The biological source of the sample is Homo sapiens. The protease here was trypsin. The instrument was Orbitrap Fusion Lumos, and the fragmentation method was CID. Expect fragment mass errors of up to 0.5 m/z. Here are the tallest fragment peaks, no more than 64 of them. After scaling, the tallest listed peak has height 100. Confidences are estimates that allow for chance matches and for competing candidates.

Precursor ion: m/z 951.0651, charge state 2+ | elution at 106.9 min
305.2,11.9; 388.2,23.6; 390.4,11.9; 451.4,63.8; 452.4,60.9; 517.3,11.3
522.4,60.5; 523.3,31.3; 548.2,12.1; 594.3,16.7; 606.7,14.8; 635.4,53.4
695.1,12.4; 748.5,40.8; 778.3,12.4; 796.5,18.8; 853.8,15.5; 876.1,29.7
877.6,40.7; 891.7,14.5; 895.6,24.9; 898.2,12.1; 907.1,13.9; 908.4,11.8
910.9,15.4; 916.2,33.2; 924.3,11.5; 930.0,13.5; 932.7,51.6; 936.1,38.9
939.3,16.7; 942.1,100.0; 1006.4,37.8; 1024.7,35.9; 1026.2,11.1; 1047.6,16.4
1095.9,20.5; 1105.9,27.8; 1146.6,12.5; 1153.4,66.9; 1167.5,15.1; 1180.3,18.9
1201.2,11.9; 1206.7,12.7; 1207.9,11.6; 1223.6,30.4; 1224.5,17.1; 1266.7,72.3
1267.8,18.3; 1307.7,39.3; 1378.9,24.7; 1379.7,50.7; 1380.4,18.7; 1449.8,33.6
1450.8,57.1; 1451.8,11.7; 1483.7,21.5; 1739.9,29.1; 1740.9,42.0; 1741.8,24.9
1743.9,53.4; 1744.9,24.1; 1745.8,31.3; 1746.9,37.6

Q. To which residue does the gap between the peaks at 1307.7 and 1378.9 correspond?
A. The residue matching the gap of 71.2 is alanine (A), residue mass 71.0.

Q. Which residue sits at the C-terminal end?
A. K (lysine).

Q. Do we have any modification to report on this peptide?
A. Yes. Modification list: a TMTpro tag on the N-terminus and a TMTpro tag on K12.

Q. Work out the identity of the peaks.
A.
451.4  y1
522.4  y2
635.4  y3
748.5  y4
877.6  y5
1006.4  y6
1206.7  y8
1307.7  y9
1378.9  y10
1449.8  y11
594.3  b3
796.5  b5
895.6  b6
1024.7  b7
1266.7  b9
1379.7  b10
1450.8  b11
778.3  b5-H2O
942.1  p-H2O++
1267.8  b9 13C
1451.8  b11 13C

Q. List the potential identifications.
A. (tmtpro)-FAATTVEEILAK(tmtpro), 0.99

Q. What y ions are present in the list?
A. y1, y2, y3, y4, y5, y6, y8, y9, y10 and y11.

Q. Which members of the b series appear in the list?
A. b3, b5, b6, b7, b9, b10 and b11.

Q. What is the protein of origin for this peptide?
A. 182 kDa tankyrase-1-binding protein (TNKS1BP1, Q9C0C2), residues 156 to 167.